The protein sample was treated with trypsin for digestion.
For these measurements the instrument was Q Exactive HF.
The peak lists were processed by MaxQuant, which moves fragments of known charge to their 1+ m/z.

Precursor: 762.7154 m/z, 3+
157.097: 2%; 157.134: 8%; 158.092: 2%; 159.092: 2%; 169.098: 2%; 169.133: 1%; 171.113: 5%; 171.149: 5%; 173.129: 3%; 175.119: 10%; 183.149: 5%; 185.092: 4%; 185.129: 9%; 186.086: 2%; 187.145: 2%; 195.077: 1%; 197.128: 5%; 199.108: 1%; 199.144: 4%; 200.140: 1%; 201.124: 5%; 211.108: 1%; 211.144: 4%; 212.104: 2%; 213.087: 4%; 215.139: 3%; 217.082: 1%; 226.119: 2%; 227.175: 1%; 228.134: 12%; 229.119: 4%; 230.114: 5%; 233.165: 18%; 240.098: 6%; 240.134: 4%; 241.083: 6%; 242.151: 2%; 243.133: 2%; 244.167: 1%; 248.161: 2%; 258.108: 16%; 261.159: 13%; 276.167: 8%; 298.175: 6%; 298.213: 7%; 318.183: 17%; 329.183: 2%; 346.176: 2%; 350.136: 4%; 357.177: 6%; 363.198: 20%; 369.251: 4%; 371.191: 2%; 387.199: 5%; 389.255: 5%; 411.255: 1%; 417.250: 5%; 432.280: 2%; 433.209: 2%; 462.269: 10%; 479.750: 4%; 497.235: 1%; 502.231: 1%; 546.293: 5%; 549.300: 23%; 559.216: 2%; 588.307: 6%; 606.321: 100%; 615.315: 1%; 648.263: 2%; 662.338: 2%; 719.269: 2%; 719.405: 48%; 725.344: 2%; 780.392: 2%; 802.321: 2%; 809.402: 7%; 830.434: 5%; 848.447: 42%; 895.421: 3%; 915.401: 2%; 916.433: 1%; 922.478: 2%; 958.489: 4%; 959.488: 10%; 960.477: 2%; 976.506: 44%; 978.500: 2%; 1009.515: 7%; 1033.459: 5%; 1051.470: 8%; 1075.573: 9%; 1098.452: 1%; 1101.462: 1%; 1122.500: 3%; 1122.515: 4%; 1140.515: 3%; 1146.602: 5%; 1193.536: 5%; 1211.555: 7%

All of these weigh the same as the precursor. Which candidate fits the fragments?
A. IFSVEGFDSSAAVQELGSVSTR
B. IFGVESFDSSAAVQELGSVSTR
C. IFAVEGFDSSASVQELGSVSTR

B, which is IFGVESFDSSAAVQELGSVSTR.

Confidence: 0.99
Marked peaks:
175.119 → y1
276.167 → y2
363.198 → y3
462.269 → y4
549.300 → y5
606.321 → y6
719.405 → y7
848.447 → y8
976.506 → y9
1075.573 → y10
1146.602 → y11
261.159 → b2
318.183 → b3
417.250 → b4
546.293 → b5
780.392 → b7
895.421 → b8
1140.515 → b11
1211.555 → b12
158.092 → y1-NH3
346.176 → y3-NH3
588.307 → y6-H2O
830.434 → y8-H2O
958.489 → y9-H2O
959.488 → y9-NH3
479.750 → y9-H2O^2
615.315 → b6-H2O
1051.470 → b10-H2O
1122.515 → b11-H2O
1193.536 → b12-H2O
233.165 → a2
389.255 → a4
157.097 → int GV
171.113 → int AV
200.140 → int VQ-CO
201.124 → int VE-CO
211.108 → int VE-H2O
212.104 → int SAA-H2O
215.139 → int EL-CO
217.082 → int ES
228.134 → int VQ
229.119 → int VE
230.114 → int SAA
240.098 → int QE-H2O
242.151 → int AAV
243.133 → int EL
258.108 → int QE
329.183 → int SAAV
350.136 → int SFD
357.177 → int VQE
371.191 → int QEL
433.209 → int FGVE